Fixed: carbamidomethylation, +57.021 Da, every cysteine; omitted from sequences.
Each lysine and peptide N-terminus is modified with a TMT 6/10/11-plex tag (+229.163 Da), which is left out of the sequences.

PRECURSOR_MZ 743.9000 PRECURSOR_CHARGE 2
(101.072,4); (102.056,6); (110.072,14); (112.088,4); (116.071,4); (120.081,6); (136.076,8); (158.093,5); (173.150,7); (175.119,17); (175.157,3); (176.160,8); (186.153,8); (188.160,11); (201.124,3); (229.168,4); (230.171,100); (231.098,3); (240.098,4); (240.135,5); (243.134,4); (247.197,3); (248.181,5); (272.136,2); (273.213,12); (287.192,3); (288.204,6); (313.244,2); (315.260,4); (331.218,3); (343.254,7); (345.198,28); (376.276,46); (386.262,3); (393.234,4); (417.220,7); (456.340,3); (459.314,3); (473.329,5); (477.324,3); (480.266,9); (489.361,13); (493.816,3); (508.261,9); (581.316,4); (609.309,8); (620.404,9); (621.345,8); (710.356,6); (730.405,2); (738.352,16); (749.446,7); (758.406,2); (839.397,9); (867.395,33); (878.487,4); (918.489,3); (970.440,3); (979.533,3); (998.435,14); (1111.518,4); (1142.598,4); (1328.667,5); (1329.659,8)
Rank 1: DYTEEMLK
Est. probability: 0.99
Mods: only the fixed ones | Share of listed intensity explained: 61% | Bonds covered: 7 of 7 | Organism: Mus musculus | Order taken from the database: none
Matched peaks: 102.056 imm. E | 136.076 imm. Y | 230.171 cleaved tag | 345.198 b1 | 376.276 y1 | 480.266 a2 | 489.361 y2 | 508.261 b2 | 581.316 a3 | 609.309 b3 | 620.404 y3 | 710.356 a4 | 738.352 b4 | 749.446 y4 | 839.397 a5 | 867.395 b5 | 878.487 y5 | 970.440 a6 | 979.533 y6 | 998.435 b6 | 1111.518 b7 | 1142.598 y7

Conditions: Sample origin: Mus musculus. Sample conditions: material: skeletal muscle. Digest: trypsin. Mass spectrometer used: Q Exactive HF.